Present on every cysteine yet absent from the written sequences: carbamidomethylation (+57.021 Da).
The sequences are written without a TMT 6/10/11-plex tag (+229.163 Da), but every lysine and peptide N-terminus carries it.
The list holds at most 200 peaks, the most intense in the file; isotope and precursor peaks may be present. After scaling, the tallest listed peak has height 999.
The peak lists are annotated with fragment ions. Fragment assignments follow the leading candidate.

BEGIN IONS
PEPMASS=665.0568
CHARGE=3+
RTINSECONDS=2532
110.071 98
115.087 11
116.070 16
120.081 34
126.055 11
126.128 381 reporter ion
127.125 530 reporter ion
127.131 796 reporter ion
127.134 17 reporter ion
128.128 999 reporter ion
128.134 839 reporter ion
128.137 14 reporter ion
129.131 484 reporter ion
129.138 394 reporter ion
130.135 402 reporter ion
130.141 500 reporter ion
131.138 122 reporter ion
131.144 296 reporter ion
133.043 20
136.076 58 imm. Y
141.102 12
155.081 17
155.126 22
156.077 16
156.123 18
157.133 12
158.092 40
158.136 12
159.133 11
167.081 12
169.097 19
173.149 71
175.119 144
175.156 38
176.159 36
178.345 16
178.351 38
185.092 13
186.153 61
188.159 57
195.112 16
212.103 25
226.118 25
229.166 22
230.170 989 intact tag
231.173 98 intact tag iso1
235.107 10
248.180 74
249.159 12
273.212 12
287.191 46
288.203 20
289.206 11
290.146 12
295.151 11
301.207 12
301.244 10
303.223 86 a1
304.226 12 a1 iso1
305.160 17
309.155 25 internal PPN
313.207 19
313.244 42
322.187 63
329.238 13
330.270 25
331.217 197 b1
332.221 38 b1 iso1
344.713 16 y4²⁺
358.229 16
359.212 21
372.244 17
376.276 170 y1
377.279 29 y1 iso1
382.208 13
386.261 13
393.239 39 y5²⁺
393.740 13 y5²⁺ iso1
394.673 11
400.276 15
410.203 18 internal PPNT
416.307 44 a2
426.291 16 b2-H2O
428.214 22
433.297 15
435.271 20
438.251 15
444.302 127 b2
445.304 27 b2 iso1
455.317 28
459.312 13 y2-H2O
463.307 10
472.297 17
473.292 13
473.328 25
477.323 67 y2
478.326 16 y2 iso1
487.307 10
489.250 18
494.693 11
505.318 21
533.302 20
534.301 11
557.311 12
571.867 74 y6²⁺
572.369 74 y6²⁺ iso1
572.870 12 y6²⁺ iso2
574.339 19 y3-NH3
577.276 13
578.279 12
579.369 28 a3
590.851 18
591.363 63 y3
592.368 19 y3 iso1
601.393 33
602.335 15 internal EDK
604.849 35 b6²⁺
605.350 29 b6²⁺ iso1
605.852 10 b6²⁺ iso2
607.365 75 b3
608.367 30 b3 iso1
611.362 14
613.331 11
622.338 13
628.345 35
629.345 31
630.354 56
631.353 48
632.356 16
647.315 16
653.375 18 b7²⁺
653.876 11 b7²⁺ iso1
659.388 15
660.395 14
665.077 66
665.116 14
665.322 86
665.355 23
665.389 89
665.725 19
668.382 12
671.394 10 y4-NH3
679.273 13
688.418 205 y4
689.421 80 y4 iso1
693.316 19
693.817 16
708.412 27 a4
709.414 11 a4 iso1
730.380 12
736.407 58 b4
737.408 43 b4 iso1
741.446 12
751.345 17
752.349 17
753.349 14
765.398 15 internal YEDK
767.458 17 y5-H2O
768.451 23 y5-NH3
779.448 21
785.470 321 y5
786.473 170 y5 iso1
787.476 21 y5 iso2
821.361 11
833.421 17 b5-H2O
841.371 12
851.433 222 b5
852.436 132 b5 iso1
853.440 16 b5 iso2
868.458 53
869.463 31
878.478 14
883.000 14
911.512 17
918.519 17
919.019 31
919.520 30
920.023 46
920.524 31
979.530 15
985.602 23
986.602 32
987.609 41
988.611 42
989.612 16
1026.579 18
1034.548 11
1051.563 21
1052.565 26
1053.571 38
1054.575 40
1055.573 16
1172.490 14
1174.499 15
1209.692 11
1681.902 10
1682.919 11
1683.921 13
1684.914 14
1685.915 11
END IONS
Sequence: TLYEDKPPNTK (0.99)
Modified residues: only the fixed ones
Calculated monoisotopic mass: 1992.1500 Da
Matched intensity: 75%
Cleavages seen: 10 of 10
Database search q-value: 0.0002
Measured neutral mass: 1992.149 Da

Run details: Organisms in this study: Homo sapiens and Mus musculus. The sample: material: patient-derived xenograft tumor; clinical group: ER-positive breast cancer; fraction: 05. Digestion: trypsin. How were the spectra acquired? On LTQ Orbitrap, using HCD.